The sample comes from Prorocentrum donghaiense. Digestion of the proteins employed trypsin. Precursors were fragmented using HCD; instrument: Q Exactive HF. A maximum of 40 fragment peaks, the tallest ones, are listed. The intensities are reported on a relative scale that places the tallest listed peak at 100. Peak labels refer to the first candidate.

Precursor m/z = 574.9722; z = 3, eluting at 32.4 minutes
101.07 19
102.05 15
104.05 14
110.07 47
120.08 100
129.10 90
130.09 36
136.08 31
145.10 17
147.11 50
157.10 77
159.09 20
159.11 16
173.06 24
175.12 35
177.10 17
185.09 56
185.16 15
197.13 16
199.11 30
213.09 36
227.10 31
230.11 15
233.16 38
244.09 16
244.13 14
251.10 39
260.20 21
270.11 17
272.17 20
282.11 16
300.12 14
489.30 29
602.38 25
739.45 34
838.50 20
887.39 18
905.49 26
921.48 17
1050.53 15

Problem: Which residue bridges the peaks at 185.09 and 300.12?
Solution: The gap comes to 115.03. The residue that fits is aspartate (D), residue mass 115.03.

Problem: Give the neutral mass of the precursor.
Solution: The m/z less the proton mass (1.00728), all multiplied by 3, is 1721.895 Da.

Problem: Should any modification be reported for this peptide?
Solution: No modification to report.

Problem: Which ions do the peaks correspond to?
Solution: 147.11: y1 | 260.20: y2 | 489.30: y4 | 602.38: y5 | 739.45: y6 | 185.09: b2 | 300.12: b3 | 129.10: y1-18 | 130.09: y1-17 | 282.11: b3-18 | 157.10: a2 | 230.11: internal GAT | 244.09: internal DGA | 244.13: internal ATA | 270.11: internal PDG | 101.07: imm. Q | 110.07: imm. H

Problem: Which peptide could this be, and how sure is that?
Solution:
* SPDGATADGLVHITQIK [99%]

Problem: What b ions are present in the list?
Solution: b2 and b3.

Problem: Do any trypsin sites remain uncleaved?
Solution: It has none.

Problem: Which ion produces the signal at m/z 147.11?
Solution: m/z: 147.11 | Ion: y1 | Description: the last residue (K), charge 1+

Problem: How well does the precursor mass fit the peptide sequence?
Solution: By calculation the m/z is 574.9722, which means an error of 0.0 ppm.